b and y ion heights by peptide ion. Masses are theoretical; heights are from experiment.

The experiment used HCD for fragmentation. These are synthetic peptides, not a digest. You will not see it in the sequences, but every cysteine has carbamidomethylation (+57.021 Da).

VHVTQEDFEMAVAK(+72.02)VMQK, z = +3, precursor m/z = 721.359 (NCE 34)
147.113 : 1.000 y1
237.135 : 0.241 b2
275.171 : 0.137 y2
336.203 : 0.201 b3
353.202 : 0.248 y5 2+
406.212 : 0.356 y3
505.280 : 0.349 y4
694.352 : 0.161 b6
705.396 : 0.404 y5
776.433 : 0.604 y6
809.379 : 0.516 b7
875.502 : 0.298 y7
946.539 : 0.178 y8
956.447 : 0.252 b8
1077.579 : 0.167 y9
1085.490 : 0.838 b9
1287.567 : 0.222 b11

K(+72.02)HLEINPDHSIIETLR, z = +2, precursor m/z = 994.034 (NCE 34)
175.119 : 0.092 y1
288.203 : 0.021 y2
338.182 : 1.000 b2
389.251 : 0.090 y3
451.266 : 0.373 b3
484.780 : 0.009 y8 2+
518.293 : 0.060 y4
580.309 : 0.305 b4
590.820 : 0.020 y10 2+
622.307 : 0.014 b10 2+
631.377 : 0.065 y5
647.841 : 0.011 y11 2+
678.849 : 0.004 b11 2+
693.393 : 0.125 b5
704.383 : 0.010 y12 2+
744.461 : 0.037 y6
768.904 : 0.008 y13 2+
807.436 : 0.127 b6
825.446 : 0.042 y14 2+
831.493 : 0.100 y7
850.436 : 0.004 b14 2+
893.976 : 0.063 y15 2+
904.489 : 0.004 b7
968.552 : 0.467 y8
1019.516 : 0.042 b8
1083.579 : 0.055 y9
1156.575 : 0.014 b9
1180.632 : 0.521 y10
1243.607 : 0.015 b10
1294.675 : 0.345 y11
1356.691 : 0.012 b11
1407.759 : 0.198 y12
1469.775 : 0.007 b12
1536.802 : 0.187 y13
1598.817 : 0.009 b13
1649.886 : 0.199 y14
1786.945 : 0.008 y15

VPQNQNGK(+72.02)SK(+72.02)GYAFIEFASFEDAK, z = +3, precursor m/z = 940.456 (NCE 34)
147.113 : 0.366 y1
197.128 : 0.103 b2
218.150 : 0.378 y2
325.187 : 0.087 b3
333.177 : 0.432 y3
462.219 : 0.319 y4
522.238 : 0.069 y9 2+
567.289 : 0.191 b5
609.288 : 0.401 y5
641.823 : 0.352 b11 2+
681.331 : 0.159 b6
696.320 : 0.706 y6
723.355 : 0.081 b12 2+
738.353 : 0.239 b7
767.357 : 0.540 y7
769.364 : 0.110 y13 2+
914.425 : 0.795 y8
938.469 : 0.679 b8
1025.501 : 0.415 b9
1043.468 : 1.000 y9
1156.552 : 0.747 y10
1225.617 : 0.153 b10
1282.639 : 0.439 b11
1303.620 : 0.492 y11
1374.658 : 0.315 y12
1445.702 : 0.153 b12
1516.739 : 0.087 b13
1594.742 : 0.191 y14

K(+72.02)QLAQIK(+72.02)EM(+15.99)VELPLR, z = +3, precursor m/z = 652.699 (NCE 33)
175.119 : 0.670 y1
288.203 : 0.126 y2
329.182 : 0.812 b2
385.256 : 0.773 y3
442.266 : 0.725 b3
498.340 : 0.966 y4
513.303 : 0.411 b4
627.382 : 1.000 y5
641.362 : 0.486 b5
726.451 : 0.904 y6
786.421 : 0.339 b12 2+
873.486 : 0.262 y7
1002.529 : 0.657 y8

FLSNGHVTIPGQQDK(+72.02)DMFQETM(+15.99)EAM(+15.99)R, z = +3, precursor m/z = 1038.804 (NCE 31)
175.119 : 0.183 y1
261.160 : 0.076 b2
322.154 : 0.169 y2
385.662 : 0.018 y6 2+
393.191 : 0.237 y3
428.719 : 0.003 b8 2+
462.235 : 0.008 b4
485.261 : 0.017 b9 2+
514.213 : 0.077 y8 2+
522.234 : 0.228 y4
533.788 : 0.013 b10 2+
587.747 : 0.074 y9 2+
656.315 : 0.107 b6
669.269 : 0.216 y5
755.383 : 0.242 b7
770.317 : 0.405 y6
810.839 : 0.032 y12 2+
847.928 : 0.025 b15 2+
856.431 : 0.356 b8
899.360 : 0.304 y7
932.382 : 0.004 y14 2+
969.515 : 1.000 b9
970.962 : 0.058 b17 2+
1024.922 : 0.015 y16 2+
1027.418 : 0.432 y8
1066.568 : 0.021 b10
1073.448 : 0.597 y17 2+
1108.526 : 0.017 b19 2+
1123.589 : 0.084 b11
1129.990 : 0.010 y18 2+
1173.047 : 0.020 b20 2+
1174.487 : 0.315 y9
1251.648 : 0.131 b12
1305.527 : 0.090 y10
1379.707 : 0.021 b13
1384.110 : 0.009 y23 2+
1397.128 : 0.068 b24 2+
1420.554 : 0.163 y11
1494.734 : 0.032 b14
1620.670 : 0.038 y12
1694.850 : 0.025 b15
1735.697 : 0.038 y13
1809.877 : 0.005 b16